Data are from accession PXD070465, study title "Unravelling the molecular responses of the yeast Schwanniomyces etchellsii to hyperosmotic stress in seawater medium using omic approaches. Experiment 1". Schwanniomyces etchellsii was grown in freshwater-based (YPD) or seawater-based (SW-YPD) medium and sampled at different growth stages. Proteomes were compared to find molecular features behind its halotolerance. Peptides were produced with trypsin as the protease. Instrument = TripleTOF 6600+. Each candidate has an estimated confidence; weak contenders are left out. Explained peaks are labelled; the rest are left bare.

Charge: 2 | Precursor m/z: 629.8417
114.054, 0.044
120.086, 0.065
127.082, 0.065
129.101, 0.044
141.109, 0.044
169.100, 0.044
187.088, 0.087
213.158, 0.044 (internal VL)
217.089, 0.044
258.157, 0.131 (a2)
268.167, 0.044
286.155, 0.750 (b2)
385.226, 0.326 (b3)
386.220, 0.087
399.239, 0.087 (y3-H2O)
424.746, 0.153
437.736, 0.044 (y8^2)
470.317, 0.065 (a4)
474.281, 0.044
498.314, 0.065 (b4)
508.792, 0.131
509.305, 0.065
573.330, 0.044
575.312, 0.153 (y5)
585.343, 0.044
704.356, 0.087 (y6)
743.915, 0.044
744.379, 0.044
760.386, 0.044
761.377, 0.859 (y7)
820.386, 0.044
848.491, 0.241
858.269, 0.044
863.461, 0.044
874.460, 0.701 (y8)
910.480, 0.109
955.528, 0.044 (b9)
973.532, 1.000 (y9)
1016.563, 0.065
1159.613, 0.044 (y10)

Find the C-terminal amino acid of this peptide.
R, arginine.

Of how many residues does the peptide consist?
11 amino acid residues.

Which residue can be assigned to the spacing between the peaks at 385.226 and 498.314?
Gap 113.088: leucine or isoleucine (L/I), residue mass 113.084.

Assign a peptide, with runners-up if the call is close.
VWVLGETGIER, 99%

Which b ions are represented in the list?
b2, b3, b4 and b9.

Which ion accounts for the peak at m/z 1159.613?
The peak at m/z 1159.613 belongs to y10, i.e. the last 10 residues (WVLGETGIER), charge 1+.

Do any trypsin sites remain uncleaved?
Count: 0.